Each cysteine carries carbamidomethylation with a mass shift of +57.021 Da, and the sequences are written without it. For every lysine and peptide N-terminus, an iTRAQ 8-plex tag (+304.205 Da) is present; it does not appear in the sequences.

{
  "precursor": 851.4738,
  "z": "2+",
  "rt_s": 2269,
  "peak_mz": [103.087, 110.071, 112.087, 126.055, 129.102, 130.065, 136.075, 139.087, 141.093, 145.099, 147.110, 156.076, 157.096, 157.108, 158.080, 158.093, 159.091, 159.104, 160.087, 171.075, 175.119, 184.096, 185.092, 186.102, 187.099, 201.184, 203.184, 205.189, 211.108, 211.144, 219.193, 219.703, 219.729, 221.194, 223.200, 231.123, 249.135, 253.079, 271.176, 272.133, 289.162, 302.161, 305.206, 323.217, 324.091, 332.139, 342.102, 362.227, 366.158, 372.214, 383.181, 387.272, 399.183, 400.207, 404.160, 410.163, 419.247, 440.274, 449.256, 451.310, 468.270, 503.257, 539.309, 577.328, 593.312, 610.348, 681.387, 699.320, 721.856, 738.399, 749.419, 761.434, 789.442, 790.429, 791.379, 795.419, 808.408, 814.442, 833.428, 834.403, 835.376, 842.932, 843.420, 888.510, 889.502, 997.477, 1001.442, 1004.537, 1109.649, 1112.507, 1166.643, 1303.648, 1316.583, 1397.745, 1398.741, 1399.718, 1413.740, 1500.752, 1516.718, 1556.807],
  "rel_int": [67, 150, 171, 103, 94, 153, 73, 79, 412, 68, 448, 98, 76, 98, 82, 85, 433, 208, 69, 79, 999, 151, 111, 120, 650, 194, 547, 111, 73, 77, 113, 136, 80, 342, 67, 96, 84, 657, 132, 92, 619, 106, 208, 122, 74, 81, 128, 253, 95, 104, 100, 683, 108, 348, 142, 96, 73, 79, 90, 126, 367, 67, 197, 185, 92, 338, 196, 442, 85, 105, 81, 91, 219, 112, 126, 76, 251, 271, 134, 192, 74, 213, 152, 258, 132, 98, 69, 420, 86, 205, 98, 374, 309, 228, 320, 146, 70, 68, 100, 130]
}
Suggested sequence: GSSGPVVPIISDNR
Conf.: 0.99
Calculated mass: 1700.9364 Da
Bonds covered: 6 of 13
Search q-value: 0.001
Species: Penaeus vannamei
Precursor neutral mass: 1700.933 Da
Specificity: one end was not made by the enzyme
Residues the ladder does not order: G1-S3, P5-V6, P8-D12
Peak annotations:
- 112.087: Imm-R-17
- 157.108: y1-18
- 158.093: y1-17
- 175.119: y1
- 272.133: y2-17
- 289.162: y2
- 593.312: b4
- 789.442: b6
- 814.442: y7
- 888.510: b7
- 1166.643: y11

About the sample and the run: The biological source of the sample is Penaeus vannamei. Recorded for this sample: material: hepatopancreas; treatment: white spot syndrome virus infection; time: 12 h post infection. The digest was prepared with trypsin. Note that the instrument was Q Exactive HF.